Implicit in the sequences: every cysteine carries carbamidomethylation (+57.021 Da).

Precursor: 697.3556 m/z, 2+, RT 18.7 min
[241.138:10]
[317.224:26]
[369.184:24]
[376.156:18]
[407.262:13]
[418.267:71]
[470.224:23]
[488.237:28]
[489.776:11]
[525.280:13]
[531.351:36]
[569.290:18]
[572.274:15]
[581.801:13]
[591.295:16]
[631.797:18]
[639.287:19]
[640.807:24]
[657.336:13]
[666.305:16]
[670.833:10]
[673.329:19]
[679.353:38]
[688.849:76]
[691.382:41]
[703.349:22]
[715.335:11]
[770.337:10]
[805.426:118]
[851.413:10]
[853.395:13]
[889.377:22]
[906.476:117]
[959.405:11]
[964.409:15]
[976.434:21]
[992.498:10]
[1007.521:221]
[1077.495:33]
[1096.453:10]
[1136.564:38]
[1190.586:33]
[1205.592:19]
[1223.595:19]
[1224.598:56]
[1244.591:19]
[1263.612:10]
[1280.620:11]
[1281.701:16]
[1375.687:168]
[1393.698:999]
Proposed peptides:
1. LGSETTNCITLGK | very high
PTMs: only the fixed ones
Molecular formula: C57H100N16O22S
Theoretical neutral mass: 1392.6919 Da
Precursor mass error: +3.4 ppm
Cleavages seen: 11 of 12
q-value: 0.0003
Precursor neutral mass: 1392.697 Da
Labelled peaks:
y4	418.27
b5-H2O	470.22
b5	488.24
y5	531.35
y12++	640.81
precursor-NH3++	688.85
y6	691.38
y7	805.43
y8	906.48
b9	976.43
y9	1007.52
b10	1077.50
y10	1136.56
b11	1190.59
y11-H2O	1205.59
y11	1223.60
y12	1280.62
precursor	1393.70

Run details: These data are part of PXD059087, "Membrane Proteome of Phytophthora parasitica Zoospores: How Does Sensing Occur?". Biological source: Phytophthora nicotianae. Experimental condition: material: zoospore cell body membrane fraction; time: zoospore stage; medium: V8 liquid medium, then 2% water agar for 7 days, zoospores released in water; extract: membrane-enriched (Mem-PER), SDS-PAGE gel band in-gel tryptic digest. enzyme=trypsin. Run on timsTOF Pro.